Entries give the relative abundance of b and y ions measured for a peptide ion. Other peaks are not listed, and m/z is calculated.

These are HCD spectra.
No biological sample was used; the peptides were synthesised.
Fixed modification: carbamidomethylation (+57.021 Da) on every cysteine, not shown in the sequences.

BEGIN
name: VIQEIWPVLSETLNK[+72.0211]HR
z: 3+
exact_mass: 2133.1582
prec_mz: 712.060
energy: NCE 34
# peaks
mass=1365.749;height=100 [y11]
mass=1056.543;height=69 [y8]
mass=683.378;height=62 [y11 2+]
mass=1169.627;height=61 [y9]
mass=175.119;height=40 [y1]
mass=626.337;height=31 [y4]
mass=776.418;height=30 [y12 2+]
mass=840.469;height=27 [y6]
mass=213.160;height=26 [b2]
mass=969.511;height=24 [y7]
mass=1268.696;height=20 [y10]
mass=470.261;height=19 [b4]
mass=739.421;height=18 [y5]
mass=341.218;height=18 [b3]
mass=585.317;height=16 [y9 2+]
mass=1551.828;height=14 [y12]
mass=312.178;height=12 [y2]
mass=634.852;height=8 [y10 2+]
mass=528.775;height=5 [y8 2+]
mass=512.294;height=5 [y3]
mass=769.424;height=4 [b6]
END

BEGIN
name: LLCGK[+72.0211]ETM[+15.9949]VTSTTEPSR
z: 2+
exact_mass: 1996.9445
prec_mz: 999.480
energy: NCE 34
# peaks
mass=359.204;height=100 [y3]
mass=878.421;height=87 [y8]
mass=977.490;height=50 [y9]
mass=777.374;height=45 [y7]
mass=1225.573;height=40 [y11]
mass=1354.615;height=30 [y12]
mass=175.119;height=25 [y1]
mass=488.246;height=25 [y4]
mass=1611.753;height=19 [y14]
mass=690.342;height=14 [y6]
mass=227.175;height=13 [b2]
mass=1124.525;height=12 [y10]
mass=444.228;height=11 [b4]
mass=589.294;height=10 [y5]
END

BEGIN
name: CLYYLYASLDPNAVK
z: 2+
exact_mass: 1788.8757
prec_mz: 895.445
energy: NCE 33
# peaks
mass=274.122;height=100 [b2]
mass=528.314;height=77 [y5]
mass=437.185;height=55 [b3]
mass=914.494;height=16 [y9]
mass=843.457;height=14 [y8]
mass=1077.557;height=14 [y10]
mass=147.113;height=10 [y1]
mass=643.341;height=9 [y6]
mass=1190.642;height=8 [y11]
mass=600.249;height=6 [b4]
mass=317.218;height=5 [y3]
mass=1516.768;height=4 [y13]
mass=756.425;height=3 [y7]
mass=1353.705;height=3 [y12]
mass=246.181;height=3 [y2]
mass=431.261;height=2 [y4]
END